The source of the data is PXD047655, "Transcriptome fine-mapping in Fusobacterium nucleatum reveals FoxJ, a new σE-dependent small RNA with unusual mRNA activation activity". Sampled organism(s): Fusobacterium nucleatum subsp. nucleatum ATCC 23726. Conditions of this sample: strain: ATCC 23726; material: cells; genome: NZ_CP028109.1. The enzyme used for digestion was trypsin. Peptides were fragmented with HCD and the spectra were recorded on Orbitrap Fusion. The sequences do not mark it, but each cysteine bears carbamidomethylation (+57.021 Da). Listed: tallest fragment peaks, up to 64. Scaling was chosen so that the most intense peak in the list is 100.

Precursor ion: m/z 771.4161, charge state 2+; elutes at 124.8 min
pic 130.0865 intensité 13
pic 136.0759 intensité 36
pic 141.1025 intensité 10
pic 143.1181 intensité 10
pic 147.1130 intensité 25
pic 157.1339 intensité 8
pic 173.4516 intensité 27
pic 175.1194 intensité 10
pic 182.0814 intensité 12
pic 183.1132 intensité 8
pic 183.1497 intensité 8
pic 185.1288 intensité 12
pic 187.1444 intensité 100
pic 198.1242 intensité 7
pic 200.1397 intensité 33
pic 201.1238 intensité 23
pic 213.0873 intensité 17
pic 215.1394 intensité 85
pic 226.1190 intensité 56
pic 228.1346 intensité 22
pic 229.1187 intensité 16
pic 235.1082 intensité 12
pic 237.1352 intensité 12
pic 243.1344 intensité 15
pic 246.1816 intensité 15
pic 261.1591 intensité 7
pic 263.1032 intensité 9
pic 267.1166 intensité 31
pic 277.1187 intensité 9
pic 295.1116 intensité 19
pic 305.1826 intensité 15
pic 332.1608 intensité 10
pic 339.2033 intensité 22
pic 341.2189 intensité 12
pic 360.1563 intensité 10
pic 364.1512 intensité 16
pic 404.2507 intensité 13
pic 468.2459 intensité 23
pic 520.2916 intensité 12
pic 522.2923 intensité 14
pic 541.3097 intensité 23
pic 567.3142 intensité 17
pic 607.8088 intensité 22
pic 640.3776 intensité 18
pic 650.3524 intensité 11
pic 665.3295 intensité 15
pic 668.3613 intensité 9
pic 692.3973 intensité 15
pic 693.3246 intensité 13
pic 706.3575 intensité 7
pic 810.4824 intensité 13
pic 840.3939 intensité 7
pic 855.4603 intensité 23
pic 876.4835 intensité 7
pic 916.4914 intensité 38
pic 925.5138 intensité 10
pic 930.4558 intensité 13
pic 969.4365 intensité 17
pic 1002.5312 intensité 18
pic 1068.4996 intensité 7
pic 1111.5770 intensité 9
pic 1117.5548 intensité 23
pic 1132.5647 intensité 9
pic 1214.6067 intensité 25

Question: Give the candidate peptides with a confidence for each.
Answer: TLLPDFYGIFEVK (confident)

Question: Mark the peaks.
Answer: 187.14 (a2), 215.14 (b2), 136.08 (immonium Y), 147.11 (y1), 1214.61 (y10), 1117.55 (y9), 855.46 (y7), 607.81 (y10²⁺), 1002.53 (y8), 692.40 (y6), 246.18 (y2), 522.29 (y4), 693.32 (internal-PDFYGI), 130.09 (y1-NH3), 360.16 (internal-PDF)

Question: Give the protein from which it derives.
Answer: Uncharacterized protein (FN1188, Q8REC1), residues 5 to 17.

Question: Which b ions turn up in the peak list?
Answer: b2.

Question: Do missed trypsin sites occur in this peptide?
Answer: Missed sites: 0.